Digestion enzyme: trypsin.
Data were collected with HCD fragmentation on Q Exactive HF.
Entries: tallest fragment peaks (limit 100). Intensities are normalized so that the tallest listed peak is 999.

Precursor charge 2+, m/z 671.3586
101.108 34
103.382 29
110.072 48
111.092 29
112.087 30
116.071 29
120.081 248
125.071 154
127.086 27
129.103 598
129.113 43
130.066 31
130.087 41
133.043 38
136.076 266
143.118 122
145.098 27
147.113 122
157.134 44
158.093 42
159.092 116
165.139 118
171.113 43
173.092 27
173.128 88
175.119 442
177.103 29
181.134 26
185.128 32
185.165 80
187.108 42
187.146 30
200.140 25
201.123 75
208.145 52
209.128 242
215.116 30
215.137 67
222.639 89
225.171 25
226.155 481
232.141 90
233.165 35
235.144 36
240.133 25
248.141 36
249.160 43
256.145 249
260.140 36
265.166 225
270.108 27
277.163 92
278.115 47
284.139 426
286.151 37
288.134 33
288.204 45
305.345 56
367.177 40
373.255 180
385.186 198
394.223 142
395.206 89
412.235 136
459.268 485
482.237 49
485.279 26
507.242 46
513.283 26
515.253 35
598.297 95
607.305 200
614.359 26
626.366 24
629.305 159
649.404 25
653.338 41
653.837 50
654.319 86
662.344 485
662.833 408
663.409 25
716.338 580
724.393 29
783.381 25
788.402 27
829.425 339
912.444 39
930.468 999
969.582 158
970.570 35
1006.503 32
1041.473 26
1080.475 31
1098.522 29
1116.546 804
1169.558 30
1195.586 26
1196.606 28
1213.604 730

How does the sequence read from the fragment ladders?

Precursor m/z 671.3586 at 2+ works out to 1340.703 Da neutral mass.

Here is the y series, read from the C-terminus and starting from water plus a proton (19.018):
y1 175.119: +156.101 = R
y2 232.141: +57.022 = G
y3 395.206: +163.065 = Y
y4 482.237: +87.031 = S
y5 629.305: +147.068 = F
y 930.468: +301.163 = an open gap
y 1116.546: +186.078 = W
y 1213.604: +97.058 = P
Beyond the last y ion, up to the whole peptide (MH+): 128.11 = K

For the b series, read from the N-terminus and start from a proton (1.007):
b2 226.155: +225.148 = a gap that may be K + P (this step gives no order)
b3 412.235: +186.080 = W

Result: KPW{301.163}FSYGR, incomplete where a mass is shown.

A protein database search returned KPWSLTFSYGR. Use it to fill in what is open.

SLT accounts for the 301.163 gap (calc. 301.164).
Whole peptide: calculated 1340.688 Da, measured 1340.703.

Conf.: almost certain
Peak annotations: 101.11 a1; 112.09 imm(R-NH3); 120.08 imm(F); 129.11 imm(R); 136.08 imm(Y); 158.09 y1-NH3; 159.09 imm(W); 173.13 int SL-CO; 175.12 y1; 201.12 int SL; 208.15 b2-H2O; 209.13 b2-NH3; 215.12 y2-NH3; 226.16 b2; 232.14 y2; 256.15 int PW-CO; 284.14 int PW; 394.22 b3-H2O; 395.21 y3; 412.24 b3; 482.24 y4; 598.30 y10-H2O^2; 607.31 y10^2; 629.31 y5; 662.34 prec-H2O^2; 662.83 prec-NH3^2; 930.47 y8; 1116.55 y9; 1195.59 y10-H2O; 1213.60 y10